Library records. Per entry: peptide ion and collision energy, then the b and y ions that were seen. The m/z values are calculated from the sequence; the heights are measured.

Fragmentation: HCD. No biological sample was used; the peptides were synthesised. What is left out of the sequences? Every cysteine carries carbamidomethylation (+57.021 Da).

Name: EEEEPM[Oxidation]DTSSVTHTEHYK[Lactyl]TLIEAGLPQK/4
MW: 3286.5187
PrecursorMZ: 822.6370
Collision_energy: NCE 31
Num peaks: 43
147.113 16 y_1
259.092 69 b_2
275.171 6 y_2
307.187 2 y_6^2+
372.224 100 y_3
388.135 15 b_3
428.250 4 y_8^2+
478.273 1 y_12^3+
485.308 4 y_4
517.178 2 b_4
542.330 8 y_5
613.367 17 y_6
619.248 1 b_16^3+
646.342 1 y_16^3+
716.906 5 y_12^2+
742.058 1 y_19^3+
742.409 29 y_7
785.435 8 y_13^2+
795.317 1 b_14^2+
804.752 4 y_21^3+
849.957 1 y_14^2+
855.493 26 y_8
892.106 2 y_23^3+
900.481 6 y_15^2+
924.457 64 y_24^3+
928.368 1 b_16^2+
967.471 5 y_25^3+
968.578 11 y_9
969.010 1 y_16^2+
1019.534 8 y_17^2+
1047.812 1 b_27^3+
1053.499 1 y_27^3+
1069.068 1 y_18^2+
1069.625 9 y_10
1112.584 5 y_19^2+
1156.100 8 y_20^2+
1264.137 5 y_22^2+
1269.741 4 y_11
1273.566 1 b_21^2+
1386.181 1 y_24^2+
1432.805 5 y_12
1569.864 2 y_13
1589.627 1 b_14

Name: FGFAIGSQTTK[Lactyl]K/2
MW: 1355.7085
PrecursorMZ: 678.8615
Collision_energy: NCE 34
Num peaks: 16
147.113 8 y_1
205.097 21 b_2
347.229 18 y_2
352.166 47 b_3
411.222 1 y_7^2+
423.203 21 b_4
448.277 15 y_3
536.287 1 b_5
549.324 14 y_4
677.383 5 y_5
764.415 13 y_6
821.436 100 y_7
934.520 43 y_8
1005.557 28 y_9
1152.626 4 y_10
1209.647 5 y_11

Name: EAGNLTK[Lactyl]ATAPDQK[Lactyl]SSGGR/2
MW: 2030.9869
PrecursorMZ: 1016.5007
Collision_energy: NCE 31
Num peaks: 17
175.119 1 y_1
258.108 3 b_3
289.162 12 y_3
372.151 12 b_4
376.194 4 y_4
463.226 4 y_5
586.283 1 b_6
786.399 4 b_7
791.401 19 y_7
958.484 2 b_9
1003.480 100 y_9
1029.521 4 b_10
1074.517 14 y_10
1175.565 14 y_11
1246.602 50 y_12
1446.718 10 y_13
1547.766 9 y_14

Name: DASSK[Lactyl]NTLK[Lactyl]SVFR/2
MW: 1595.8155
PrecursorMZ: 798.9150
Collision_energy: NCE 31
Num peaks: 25
175.119 66 y_1
187.071 48 b_2
274.103 24 b_3
322.187 49 y_2
361.135 8 b_4
421.256 14 y_3
508.288 68 y_4
561.251 9 b_5
618.851 8 y_9^2+
638.325 2 b_11^2+
675.294 1 b_6
705.883 1 y_11^2+
708.404 67 y_5
711.859 4 b_12^2+
741.402 1 y_12^2+
776.342 11 b_7
821.488 37 y_6
889.426 6 b_8
922.536 46 y_7
1036.579 100 y_8
1089.542 1 b_9
1236.695 21 y_9
1275.643 1 b_11
1323.727 14 y_10
1410.759 6 y_11

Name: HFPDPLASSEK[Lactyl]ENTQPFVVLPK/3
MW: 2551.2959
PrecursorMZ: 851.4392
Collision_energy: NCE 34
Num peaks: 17
143.071 8 b_2^2+
147.113 27 y_1
244.166 100 y_2
285.135 60 b_2
357.250 32 y_3
400.257 7 y_7^2+
456.318 20 y_4
497.214 24 b_4
594.267 9 b_5
707.351 9 b_6
778.388 25 b_7
799.508 45 y_7
865.420 7 b_8
1028.614 8 y_9
1081.495 9 b_10
1098.534 20 b_19^2+
1281.611 9 b_11

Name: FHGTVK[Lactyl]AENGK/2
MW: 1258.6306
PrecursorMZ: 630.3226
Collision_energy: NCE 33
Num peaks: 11
147.113 7 y_1
204.134 43 y_2
285.135 100 b_2
342.156 12 b_3
443.204 7 b_4
542.272 6 b_5
557.270 47 b_10^2+
742.388 9 b_6
813.425 7 b_7
942.468 7 b_8
1113.532 1 b_10

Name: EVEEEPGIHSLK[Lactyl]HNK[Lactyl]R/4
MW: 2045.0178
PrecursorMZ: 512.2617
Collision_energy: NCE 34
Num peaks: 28
175.119 20 y_1
229.118 20 b_2
313.672 15 y_4^2+
375.235 9 y_2
388.548 10 y_8^3+
413.730 8 y_5^2+
426.242 4 y_9^3+
445.249 10 y_10^3+
470.272 3 y_6^2+
474.237 3 b_12^3+
477.600 100 y_11^3+
489.278 30 y_3
513.788 28 y_7^2+
582.318 70 y_8^2+
606.643 3 y_14^3+
626.337 43 y_4
638.860 8 y_9^2+
667.370 41 y_10^2+
715.897 87 y_11^2+
779.381 4 b_13^2+
780.418 7 y_12^2+
826.453 21 y_5
844.939 2 y_13^2+
909.461 4 y_14^2+
939.537 14 y_6
1026.569 34 y_7
1163.628 8 y_8
1333.734 1 y_10

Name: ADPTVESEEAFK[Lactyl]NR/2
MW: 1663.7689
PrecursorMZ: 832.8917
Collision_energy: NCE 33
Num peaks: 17
175.119 22 y_1
187.071 6 b_2
284.124 4 b_3
289.162 13 y_2
385.172 13 b_4
484.240 6 b_5
489.278 15 y_3
613.283 5 b_6
636.346 18 y_4
707.383 30 y_5
739.860 9 y_12^2+
836.426 35 y_6
965.469 22 y_7
1052.501 90 y_8
1181.543 100 y_9
1280.612 40 y_10
1381.659 24 y_11

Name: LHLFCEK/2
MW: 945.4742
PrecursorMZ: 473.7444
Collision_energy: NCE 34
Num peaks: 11
147.113 21 y_1
251.150 100 b_2
276.155 13 y_2
364.234 20 b_3
417.202 84 y_6^2+
436.186 46 y_3
511.303 2 b_4
583.254 52 y_4
671.333 1 b_5
696.339 77 y_5
800.376 1 b_6

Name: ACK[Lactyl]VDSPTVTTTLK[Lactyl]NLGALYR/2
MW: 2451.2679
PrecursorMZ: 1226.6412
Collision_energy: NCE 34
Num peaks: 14
175.119 100 y_1
338.182 11 y_2
579.325 26 y_5
692.409 12 y_6
806.452 25 y_7
1006.568 25 y_8
1119.652 13 y_9
1220.700 16 y_10
1321.747 20 y_11
1422.795 48 y_12
1521.864 14 y_13
1719.964 77 y_15
1806.996 18 y_16
1922.023 20 y_17